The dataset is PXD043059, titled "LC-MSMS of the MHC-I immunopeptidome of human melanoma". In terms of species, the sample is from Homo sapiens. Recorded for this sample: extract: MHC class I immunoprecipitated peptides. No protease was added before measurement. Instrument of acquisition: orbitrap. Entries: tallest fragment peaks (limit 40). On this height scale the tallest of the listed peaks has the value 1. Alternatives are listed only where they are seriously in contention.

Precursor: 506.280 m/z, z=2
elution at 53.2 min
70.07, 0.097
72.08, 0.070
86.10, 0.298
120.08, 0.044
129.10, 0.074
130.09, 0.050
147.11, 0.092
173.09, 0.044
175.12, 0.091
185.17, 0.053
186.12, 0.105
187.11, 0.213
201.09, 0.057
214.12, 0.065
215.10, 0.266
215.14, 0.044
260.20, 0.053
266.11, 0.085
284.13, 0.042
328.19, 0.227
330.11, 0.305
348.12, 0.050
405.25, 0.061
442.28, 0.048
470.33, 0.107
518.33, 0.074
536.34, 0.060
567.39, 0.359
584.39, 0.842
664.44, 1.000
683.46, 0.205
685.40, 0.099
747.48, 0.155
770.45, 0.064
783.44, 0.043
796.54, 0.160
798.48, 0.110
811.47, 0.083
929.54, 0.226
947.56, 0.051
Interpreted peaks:
y1 +K	147.11
y2 +L	260.20
y4 +PL	470.33
y5 +P	567.39
y6 +P	664.44
y7 +M(+15.99)	811.47
b2 +EA	201.09
b3 +M(+15.99)	348.12
y1-H2O	129.10
y1-NH3	130.09
y7-CH4SO	747.48
b3-CH4SO	284.13
b3-H2O	330.11
a2	173.09
int(PPPL)	405.25
int(PPPLL)	518.33
immonium P	70.07
immonium L/I	86.10
Peptide call: EAM(+15.99)PPPLLK - confident
Modifications: oxidation on M3
Molecular formula: C46H78N10O13S
Calculated monoisotopic mass: 1010.5471 Da
Backbone bonds with an ion: 6 of 8
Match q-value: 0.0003
Source protein: E3 ubiquitin-protein ligase DZIP3 (DZIP3, Q86Y13)
Protein positions: 414-422
Taxon: Homo sapiens
Residues whose order the peaks leave open: E1-A2, P6-L7